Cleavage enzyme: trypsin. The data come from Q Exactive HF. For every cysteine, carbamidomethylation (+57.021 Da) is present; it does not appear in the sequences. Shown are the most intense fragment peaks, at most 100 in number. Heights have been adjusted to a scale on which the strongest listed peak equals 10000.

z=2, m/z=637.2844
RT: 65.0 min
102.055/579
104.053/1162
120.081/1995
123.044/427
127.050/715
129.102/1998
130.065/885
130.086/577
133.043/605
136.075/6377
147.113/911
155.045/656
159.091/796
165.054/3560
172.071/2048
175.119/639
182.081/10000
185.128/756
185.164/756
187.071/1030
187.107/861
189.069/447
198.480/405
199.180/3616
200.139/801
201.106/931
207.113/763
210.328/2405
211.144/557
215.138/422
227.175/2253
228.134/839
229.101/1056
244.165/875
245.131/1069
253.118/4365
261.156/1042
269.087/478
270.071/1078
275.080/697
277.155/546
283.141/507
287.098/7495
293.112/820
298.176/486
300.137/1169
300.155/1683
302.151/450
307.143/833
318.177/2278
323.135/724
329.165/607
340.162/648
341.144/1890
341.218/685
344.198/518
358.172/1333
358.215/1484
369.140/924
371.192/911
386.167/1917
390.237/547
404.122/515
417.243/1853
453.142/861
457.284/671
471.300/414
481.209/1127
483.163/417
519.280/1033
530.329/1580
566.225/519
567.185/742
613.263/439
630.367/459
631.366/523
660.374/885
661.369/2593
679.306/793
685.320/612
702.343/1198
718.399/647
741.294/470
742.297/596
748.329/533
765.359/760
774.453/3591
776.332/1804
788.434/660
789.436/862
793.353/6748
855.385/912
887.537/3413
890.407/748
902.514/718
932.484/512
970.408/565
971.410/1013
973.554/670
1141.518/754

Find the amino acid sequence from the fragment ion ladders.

For precursor m/z 637.2844 and charge 2+: neutral mass 1272.554 Da.

Here is the y series, read from the C-terminus and starting from water plus a proton (19.018):
y1 182.081: +163.063 = Y
y2 253.118: +71.037 = A
y4 481.209: +228.091 = perhaps M + P, or N + N (order unknown)
How far from the last y ion to MH+? 792.35 = a gap that this step does not resolve

b ions in order from the N-terminus, measured from a proton (1.007):
b2 227.175: +226.168 = maybe L/I + L/I
b3 390.237: +163.062 = Y
b4 519.280: +129.043 = E
b5 679.306: +160.026 = C(+57.02)
b6 793.353: +114.047 = N
b7 890.407: +97.054 = P
From the last b ion to the whole peptide (MH+, less water): 365.14 = a gap that this step does not resolve

From b 890.407, y 253.118 and the neutral mass: 131.04 = M

Partial sequence: [gap 226.168]YECNPMAY.

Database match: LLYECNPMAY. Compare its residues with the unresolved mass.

Gap 226.168 -> LL (226.168)
Total: 1272.552 Da calculated, 1272.554 Da from the precursor.

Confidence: secure
Peak assignments:
102.055: immonium E
104.053: immonium M
133.043: immonium C(cam)
136.075: immonium Y
182.081: y1
199.180: a2
227.175: b2
253.118: y2
300.137: int. PMA
390.237: b3
404.122: int. ECN
453.142: int. YEC
481.209: y4
519.280: b4
566.225: int. LYEC
567.185: int. YECN
679.306: b5
765.359: a6
776.332: b6-NH3
793.353: b6
890.407: b7